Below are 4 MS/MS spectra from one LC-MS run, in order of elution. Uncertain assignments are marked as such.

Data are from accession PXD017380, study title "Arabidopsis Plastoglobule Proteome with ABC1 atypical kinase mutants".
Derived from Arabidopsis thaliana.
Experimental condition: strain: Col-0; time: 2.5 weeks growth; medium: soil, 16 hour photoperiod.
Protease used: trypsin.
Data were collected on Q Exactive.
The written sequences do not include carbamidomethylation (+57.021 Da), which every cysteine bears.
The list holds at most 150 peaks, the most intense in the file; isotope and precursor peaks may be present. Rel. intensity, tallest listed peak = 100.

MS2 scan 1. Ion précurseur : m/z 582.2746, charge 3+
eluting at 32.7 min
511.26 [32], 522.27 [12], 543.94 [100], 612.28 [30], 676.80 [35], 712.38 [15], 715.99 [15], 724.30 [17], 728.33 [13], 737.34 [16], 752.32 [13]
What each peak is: 522.27: y4, 752.32: y6, 511.26: y8(2+), 737.34: y11(2+), 724.30: b5, 612.28: b9(2+), 676.80: b10(2+), 728.33: y11-18(2+)
Assignment: DRFSW[+31.9898]LRDDEFAR - 35%

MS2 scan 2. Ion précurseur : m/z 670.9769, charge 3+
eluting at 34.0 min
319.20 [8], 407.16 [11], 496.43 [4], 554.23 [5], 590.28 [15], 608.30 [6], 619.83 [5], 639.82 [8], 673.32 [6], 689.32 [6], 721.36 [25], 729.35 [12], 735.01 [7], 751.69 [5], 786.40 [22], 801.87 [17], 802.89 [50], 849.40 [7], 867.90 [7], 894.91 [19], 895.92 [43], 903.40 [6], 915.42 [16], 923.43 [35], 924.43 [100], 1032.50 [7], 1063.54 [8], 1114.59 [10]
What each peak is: -
Assignment: unknown

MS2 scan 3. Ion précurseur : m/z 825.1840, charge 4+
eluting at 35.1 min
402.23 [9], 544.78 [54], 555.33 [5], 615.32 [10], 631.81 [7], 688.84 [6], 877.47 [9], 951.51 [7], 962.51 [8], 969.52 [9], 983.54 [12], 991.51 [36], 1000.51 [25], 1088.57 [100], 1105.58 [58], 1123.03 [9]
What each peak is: 402.23: y4, 877.47: y9, 991.51: y10, 1088.57: y11, 544.78: y11(2+), 969.52: b9, 688.84: b12(2+), 1000.51: b18(2+), 1105.58: b20(2+), 951.51: b9-18
Assignment: PRPLSPYASYEDLKPPTSPIPNSTTSVSPAK - 60%

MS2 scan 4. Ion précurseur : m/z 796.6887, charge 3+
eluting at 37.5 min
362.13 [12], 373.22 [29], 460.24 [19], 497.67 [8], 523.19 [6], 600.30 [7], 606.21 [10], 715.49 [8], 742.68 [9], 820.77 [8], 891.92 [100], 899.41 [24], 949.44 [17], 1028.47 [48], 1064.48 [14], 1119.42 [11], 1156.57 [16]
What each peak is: 373.22: y3, 460.24: y4, 899.41: y7, 1028.47: y8, 1156.57: y9, 891.92: y15(2+), 949.44: y16(2+), 1064.48: y18(2+), 362.13: b3, 606.21: b5, 1119.42: b10
Assignment: M[+31.9898]PTEDPTDEALKEFYESPEK - 40%